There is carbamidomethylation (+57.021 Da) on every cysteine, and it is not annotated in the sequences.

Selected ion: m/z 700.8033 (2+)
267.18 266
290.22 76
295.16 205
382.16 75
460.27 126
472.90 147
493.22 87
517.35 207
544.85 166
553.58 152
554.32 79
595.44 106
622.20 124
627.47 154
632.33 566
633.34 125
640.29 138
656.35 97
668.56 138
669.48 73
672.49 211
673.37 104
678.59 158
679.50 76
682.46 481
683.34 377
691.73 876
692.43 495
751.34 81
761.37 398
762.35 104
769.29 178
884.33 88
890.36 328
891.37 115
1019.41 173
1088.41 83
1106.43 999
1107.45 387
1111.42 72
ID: FFSEEEN[Deamidated]GGIDR
Confidence in the match: secure, 99%
PTMs: deamidation on N7 | Molecular formula: C60H85N15O24 | Theoretical neutral mass: 1399.5892 Da | Error: +2.0 ppm | Cleavages seen: 9 of 11 | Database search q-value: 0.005 | Order taken from the database: G9-I10, D11-R12
Annotated peaks:
m/z 1106.43: y(10)
m/z 691.73: parent-H2O(2+)
m/z 632.33: y(6)
m/z 761.37: y(7)
m/z 1107.45: y(10) 13C
m/z 890.36: y(8)
m/z 267.18: a(2)
m/z 517.35: y(5)
m/z 295.16: b(2)
m/z 769.29: b(6)
m/z 1019.41: y(9)
m/z 544.85: y(10)-H2O(2+)
m/z 627.47: y(11)(2+)
m/z 640.29: b(5)
m/z 460.27: y(4)
m/z 633.34: y(6) 13C
m/z 622.20: b(5)-H2O
m/z 891.37: y(8) 13C
m/z 762.35: y(7) 13C
m/z 884.33: b(7)
m/z 493.22: b(4)-H2O
m/z 1088.41: y(10)-H2O
m/z 751.34: b(6)-H2O
m/z 290.22: y(2)
m/z 382.16: b(3)
m/z 1111.42: b(10)

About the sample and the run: The fragmentation method was CID, and the measurements were made on Orbitrap Fusion ETD. Low-resolution MS/MS; allow 0.5 m/z on fragment masses. The sample consists of synthetic peptides.